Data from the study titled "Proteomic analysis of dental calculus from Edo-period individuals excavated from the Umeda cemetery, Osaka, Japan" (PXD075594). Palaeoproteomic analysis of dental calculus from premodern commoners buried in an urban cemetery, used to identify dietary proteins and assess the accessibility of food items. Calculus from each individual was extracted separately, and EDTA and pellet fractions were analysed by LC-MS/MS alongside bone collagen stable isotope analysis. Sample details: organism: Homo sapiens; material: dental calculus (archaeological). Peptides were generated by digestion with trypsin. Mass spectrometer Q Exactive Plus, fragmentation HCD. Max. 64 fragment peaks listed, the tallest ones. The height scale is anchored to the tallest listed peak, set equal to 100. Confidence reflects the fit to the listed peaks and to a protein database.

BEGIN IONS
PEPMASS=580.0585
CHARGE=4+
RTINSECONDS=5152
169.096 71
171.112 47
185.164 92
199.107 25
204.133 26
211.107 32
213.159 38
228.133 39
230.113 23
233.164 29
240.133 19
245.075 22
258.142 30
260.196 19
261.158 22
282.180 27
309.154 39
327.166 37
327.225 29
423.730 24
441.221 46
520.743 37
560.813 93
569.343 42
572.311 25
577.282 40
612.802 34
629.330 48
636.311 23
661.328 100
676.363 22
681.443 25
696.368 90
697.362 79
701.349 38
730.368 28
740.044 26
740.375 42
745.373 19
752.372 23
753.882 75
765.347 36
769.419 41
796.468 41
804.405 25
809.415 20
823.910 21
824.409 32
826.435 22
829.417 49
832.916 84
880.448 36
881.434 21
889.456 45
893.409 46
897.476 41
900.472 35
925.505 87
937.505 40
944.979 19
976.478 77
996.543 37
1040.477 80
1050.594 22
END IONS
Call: VQLRALDEAPAIFQEM[Oxidation]REGK, probability 0.90
Monoisotopic mass: 2316.1896 Da; Precursor error: +6.6 ppm; Matched intensity: 45%; Bonds covered: 13 of 19; Measured neutral mass: 2316.205 Da; Order not fixed by the main ion series: L3-L6, M16-E18, G19-K20
Fragment annotation:
661.328: y(11)++
925.505: b(8)
1040.477: y(8)
697.362: y(18)+++
976.478: y(8)-CH4SO
829.417: y(7)-CH4SO
629.330: y(11)-CH4SO++
441.221: y(11)+++
893.409: y(7)
740.375: y(19)+++ iso1
796.468: b(7)
577.282: y(9)++
228.133: b(2)
701.349: y(6)-CH4SO
520.743: y(8)++
996.543: b(9)
765.347: y(6)
612.802: y(10)++
211.107: b(2)-NH3
282.180: internal PAI
204.133: y(2)
740.044: y(19)+++
681.443: b(6)
572.311: y(5)-CH4SO
636.311: y(5)
240.133: internal APA